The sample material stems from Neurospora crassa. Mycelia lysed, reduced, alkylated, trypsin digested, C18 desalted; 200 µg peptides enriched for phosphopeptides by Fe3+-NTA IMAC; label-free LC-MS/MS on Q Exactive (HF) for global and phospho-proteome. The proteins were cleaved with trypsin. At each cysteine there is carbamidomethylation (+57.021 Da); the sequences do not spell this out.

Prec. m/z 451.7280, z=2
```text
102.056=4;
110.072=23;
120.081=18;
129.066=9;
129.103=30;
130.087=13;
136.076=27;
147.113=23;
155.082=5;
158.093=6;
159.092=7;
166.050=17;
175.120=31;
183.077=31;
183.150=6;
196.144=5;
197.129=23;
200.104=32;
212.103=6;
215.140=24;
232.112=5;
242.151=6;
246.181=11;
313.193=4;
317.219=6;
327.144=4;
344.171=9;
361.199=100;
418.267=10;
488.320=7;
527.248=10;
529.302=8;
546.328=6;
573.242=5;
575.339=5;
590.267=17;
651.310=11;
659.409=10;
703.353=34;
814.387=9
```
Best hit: AQINDWR - 95%
Mass error: +0.9 ppm
Matched intensity: 47%
Bonds covered: 4 of 6
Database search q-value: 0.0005
Protein: Serine/threonine-protein kinase cot-1 (cot-1, P38679)
Protein positions: 402-408
Taxon: Neurospora crassa
Precursor neutral mass: 901.441 Da
Order not shown by the fragments: A1-Q2, N4-D5
Annotation:
```text
102.056=4 n/a;
110.072=23 n/a;
120.081=18 n/a;
129.066=9 n/a;
129.103=30 n/a;
130.087=13 n/a;
136.076=27 n/a;
147.113=23 n/a;
155.082=5 n/a;
158.093=6 y(1)-NH3+;
159.092=7 imm(W);
166.050=17 n/a;
175.120=31 y(1)+;
183.077=31 b(2)-NH3+;
183.150=6 n/a;
196.144=5 n/a;
197.129=23 n/a;
200.104=32 b(2)+;
212.103=6 n/a;
215.140=24 n/a;
232.112=5 n/a;
242.151=6 int. QI;
246.181=11 n/a;
313.193=4 b(3)+;
317.219=6 n/a;
327.144=4 n/a;
344.171=9 y(2)-NH3+;
361.199=100 y(2)+;
418.267=10 n/a;
488.320=7 n/a;
527.248=10 n/a;
529.302=8 n/a;
546.328=6 n/a;
573.242=5 y(4)-NH3+;
575.339=5 n/a;
590.267=17 y(4)+;
651.310=11 n/a;
659.409=10 n/a;
703.353=34 y(5)+;
814.387=9 y(6)-NH3+
```